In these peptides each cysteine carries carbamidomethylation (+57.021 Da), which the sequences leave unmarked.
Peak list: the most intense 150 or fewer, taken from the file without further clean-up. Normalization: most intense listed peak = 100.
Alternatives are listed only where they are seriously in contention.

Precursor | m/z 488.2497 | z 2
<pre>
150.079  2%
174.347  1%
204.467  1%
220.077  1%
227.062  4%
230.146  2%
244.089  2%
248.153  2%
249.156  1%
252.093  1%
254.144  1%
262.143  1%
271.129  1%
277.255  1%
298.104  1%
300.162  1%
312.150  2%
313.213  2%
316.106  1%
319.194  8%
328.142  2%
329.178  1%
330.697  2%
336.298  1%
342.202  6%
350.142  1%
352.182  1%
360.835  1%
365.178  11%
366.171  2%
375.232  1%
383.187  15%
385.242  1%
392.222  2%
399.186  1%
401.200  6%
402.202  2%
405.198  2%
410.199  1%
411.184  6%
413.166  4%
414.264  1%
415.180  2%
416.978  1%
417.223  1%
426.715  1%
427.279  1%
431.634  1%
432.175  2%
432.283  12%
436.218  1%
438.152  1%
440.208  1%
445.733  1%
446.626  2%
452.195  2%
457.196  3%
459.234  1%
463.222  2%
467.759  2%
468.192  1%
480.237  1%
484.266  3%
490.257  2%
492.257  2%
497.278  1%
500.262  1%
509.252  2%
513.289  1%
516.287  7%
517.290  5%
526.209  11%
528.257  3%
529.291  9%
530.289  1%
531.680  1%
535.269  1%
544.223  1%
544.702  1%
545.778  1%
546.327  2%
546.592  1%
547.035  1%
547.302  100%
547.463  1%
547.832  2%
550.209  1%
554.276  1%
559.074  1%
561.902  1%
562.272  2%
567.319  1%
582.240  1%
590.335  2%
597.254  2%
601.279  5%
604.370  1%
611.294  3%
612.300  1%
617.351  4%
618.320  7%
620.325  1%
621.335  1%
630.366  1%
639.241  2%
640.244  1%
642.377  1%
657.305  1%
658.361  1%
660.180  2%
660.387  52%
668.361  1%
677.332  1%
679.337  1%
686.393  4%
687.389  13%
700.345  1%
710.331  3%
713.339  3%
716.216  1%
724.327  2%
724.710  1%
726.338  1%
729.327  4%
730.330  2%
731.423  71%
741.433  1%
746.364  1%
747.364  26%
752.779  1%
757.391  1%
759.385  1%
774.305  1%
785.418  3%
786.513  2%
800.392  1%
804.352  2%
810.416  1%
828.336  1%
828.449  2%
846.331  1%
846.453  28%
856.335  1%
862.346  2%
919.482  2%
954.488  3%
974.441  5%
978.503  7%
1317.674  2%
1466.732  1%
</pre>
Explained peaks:
319.194: y3
432.283: y4
547.302: y5
660.387: y6
330.697: y6 2+
731.423: y7
846.453: y8
316.106: b3
544.223: b5
657.305: b6
230.146: y2-H2O
414.264: y4-H2O
529.291: y5-H2O
642.377: y6-H2O
828.449: y8-H2O
227.062: b2-H2O
298.104: b3-H2O
411.184: b4-H2O
526.209: b5-H2O
710.331: b7-H2O
342.202: internal IDI
401.200: internal DIAT
415.180: internal DAID
402.202: internal DIAT iso1
Candidate: EDAIDIATK (near certain)
PTMs: none
Precursor mass error: -7.4 ppm
Backbone bonds with an ion: 6 of 8
Source protein: Pyrimidine-specific carbamoyl phosphate synthase-aspartate carbamoyl transferase (PDIGIT_LOCUS124, A0A9W4XFX6)
Order taken from the database: A7-K9

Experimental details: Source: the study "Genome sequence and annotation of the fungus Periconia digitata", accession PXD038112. Sample: Periconia digitata. Experimental condition: strain: Y3 (CNCM I-4278); material: mycelium. The digest was prepared with trypsin. Instrument of acquisition: timsTOF Pro.